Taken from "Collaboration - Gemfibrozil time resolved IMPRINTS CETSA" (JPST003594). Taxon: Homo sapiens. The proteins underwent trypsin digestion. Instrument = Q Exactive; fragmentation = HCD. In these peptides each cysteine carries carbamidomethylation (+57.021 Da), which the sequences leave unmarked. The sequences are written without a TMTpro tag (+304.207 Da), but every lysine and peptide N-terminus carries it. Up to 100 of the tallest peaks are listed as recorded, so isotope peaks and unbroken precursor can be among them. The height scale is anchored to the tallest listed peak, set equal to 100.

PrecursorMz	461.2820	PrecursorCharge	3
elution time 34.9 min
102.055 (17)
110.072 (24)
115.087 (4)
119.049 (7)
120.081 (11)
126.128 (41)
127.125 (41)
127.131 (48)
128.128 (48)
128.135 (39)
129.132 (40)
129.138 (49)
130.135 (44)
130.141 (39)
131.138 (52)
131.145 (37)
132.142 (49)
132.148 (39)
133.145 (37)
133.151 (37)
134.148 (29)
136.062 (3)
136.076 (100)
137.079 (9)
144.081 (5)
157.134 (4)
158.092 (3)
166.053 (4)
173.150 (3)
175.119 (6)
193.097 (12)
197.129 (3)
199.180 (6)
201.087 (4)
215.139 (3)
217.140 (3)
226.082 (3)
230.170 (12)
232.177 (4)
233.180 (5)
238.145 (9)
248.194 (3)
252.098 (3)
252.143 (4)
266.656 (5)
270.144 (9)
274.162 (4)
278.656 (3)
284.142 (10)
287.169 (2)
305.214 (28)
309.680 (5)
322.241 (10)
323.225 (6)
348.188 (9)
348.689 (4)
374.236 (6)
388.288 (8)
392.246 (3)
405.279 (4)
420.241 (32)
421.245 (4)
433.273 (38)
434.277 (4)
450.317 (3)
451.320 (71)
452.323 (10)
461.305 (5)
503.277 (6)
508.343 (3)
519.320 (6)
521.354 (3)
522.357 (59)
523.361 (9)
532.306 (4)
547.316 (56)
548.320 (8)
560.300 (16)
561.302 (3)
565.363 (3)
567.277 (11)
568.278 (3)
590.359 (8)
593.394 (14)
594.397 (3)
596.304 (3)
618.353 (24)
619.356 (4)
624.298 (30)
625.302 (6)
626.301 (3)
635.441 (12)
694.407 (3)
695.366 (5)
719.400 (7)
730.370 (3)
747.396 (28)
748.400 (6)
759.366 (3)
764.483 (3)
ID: QNAELAK - 0.99
Modified residues: only the fixed ones
Mass error: +1.4 ppm
Protein match: Ribosome-binding protein 1 (RRBP1, Q9P2E9)
Observed mass: 1380.824 Da
Order not fixed by the main ion series: none
Marked peaks:
451.320 y1
522.357 y2
547.316 b2
131.138 tag reporter
129.138 tag reporter
132.142 tag reporter
127.131 tag reporter
128.128 tag reporter
130.135 tag reporter
127.125 tag reporter
126.128 tag reporter
129.132 tag reporter
130.141 tag reporter
128.135 tag reporter
132.148 tag reporter
433.273 b1
133.151 tag reporter
131.145 tag reporter
133.145 tag reporter
134.148 tag reporter
305.214 tag ion
747.396 b4
618.353 b3
102.055 E immonium
635.441 y3
452.323 y1 iso1
523.361 y2 iso1
590.359 a3
548.320 b2 iso1
719.400 a4
374.236 y4-NH3^2
519.320 a2
748.400 b4 iso1
405.279 a1
434.277 b1 iso1
619.356 b3 iso1
730.370 b4-NH3
764.483 y4